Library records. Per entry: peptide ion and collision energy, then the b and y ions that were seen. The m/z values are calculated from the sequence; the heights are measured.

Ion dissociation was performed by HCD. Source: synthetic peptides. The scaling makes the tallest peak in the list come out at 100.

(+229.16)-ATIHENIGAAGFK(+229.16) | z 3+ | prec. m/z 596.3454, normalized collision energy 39
301.207 / 4 b1
326.205 / 4 y4^2
326.703 / 81 b4^2
376.276 / 28 y1
391.224 / 76 b5^2
402.255 / 25 b2
448.245 / 100 b6^2
504.787 / 7 b7^2
515.339 / 63 b3
523.344 / 11 y2
533.298 / 19 b8^2
568.817 / 4 b9^2
580.366 / 28 y3
651.403 / 19 y4
652.398 / 16 b4
722.440 / 9 y5
779.461 / 28 y6
781.441 / 4 b5
892.545 / 4 y7
895.484 / 2 b6
1006.588 / 2 y8

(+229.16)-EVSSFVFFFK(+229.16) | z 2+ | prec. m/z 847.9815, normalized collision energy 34
359.213 / 100 b1
376.276 / 74 y1
458.281 / 60 b2
523.344 / 58 y2
545.313 / 31 b3
632.345 / 31 b4
670.413 / 47 y3
779.414 / 45 b5
817.481 / 61 y4
878.482 / 59 b6
916.549 / 26 y5
1025.551 / 31 b7
1063.618 / 11 y6
1150.650 / 11 y7
1172.619 / 16 b8
1237.682 / 21 y8
1319.687 / 7 b9
1336.750 / 12 y9

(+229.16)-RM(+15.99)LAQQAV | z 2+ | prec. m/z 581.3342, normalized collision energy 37
118.086 / 38 y1
189.123 / 46 y2
317.182 / 8 y3
359.218 / 10 b4^2
386.271 / 15 b1
423.247 / 33 b5^2
445.241 / 8 y4
487.276 / 100 b6^2
516.278 / 15 y5
522.795 / 41 b7^2
629.362 / 23 y6
646.391 / 5 b3
717.428 / 5 b4
845.486 / 18 b5
973.545 / 5 b6

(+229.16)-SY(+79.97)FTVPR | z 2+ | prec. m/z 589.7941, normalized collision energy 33
175.119 / 23 y1
272.172 / 100 y2
317.202 / 4 b1
371.240 / 7 y3
472.288 / 4 y4
560.232 / 3 b2
619.356 / 4 y5
707.300 / 7 b3
808.348 / 17 b4
862.386 / 3 y6
907.416 / 31 b5
1004.469 / 5 b6

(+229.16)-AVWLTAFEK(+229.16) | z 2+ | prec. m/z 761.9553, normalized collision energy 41
301.207 / 100 b1
376.276 / 46 y1
400.276 / 93 b2
505.318 / 23 y2
586.355 / 60 b3
652.387 / 27 y3
699.439 / 31 b4
723.424 / 26 y4
800.487 / 22 b5
824.472 / 37 y5
871.524 / 14 b6
937.556 / 21 y6
1018.592 / 7 b7
1123.635 / 18 y7
1147.635 / 4 b8
1222.703 / 6 y8

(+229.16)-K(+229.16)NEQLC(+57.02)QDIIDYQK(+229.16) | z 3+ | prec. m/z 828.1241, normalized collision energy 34
351.239 / 2 b2^2
376.276 / 15 y1
415.760 / 11 b3^2
479.790 / 21 b4^2
504.334 / 12 y2
536.332 / 13 b5^2
587.428 / 2 b1
616.347 / 13 b6^2
667.398 / 25 y3
680.376 / 9 b7^2
737.890 / 100 b8^2
782.425 / 28 y4
794.432 / 20 b9^2
830.514 / 2 b3
850.974 / 6 b10^2
895.509 / 18 y5
908.487 / 12 b11^2
958.572 / 5 b4
990.019 / 2 b12^2
1008.593 / 6 y6
1071.656 / 3 b5
1123.620 / 4 y7
1251.678 / 1 y8
1411.709 / 1 y9
1474.772 / 1 b8

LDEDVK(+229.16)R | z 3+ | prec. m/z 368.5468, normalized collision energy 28
175.119 / 4 y1
229.118 / 3 b2
316.226 / 12 y3^2
373.740 / 6 y4^2
438.261 / 37 y5^2
495.775 / 100 y6^2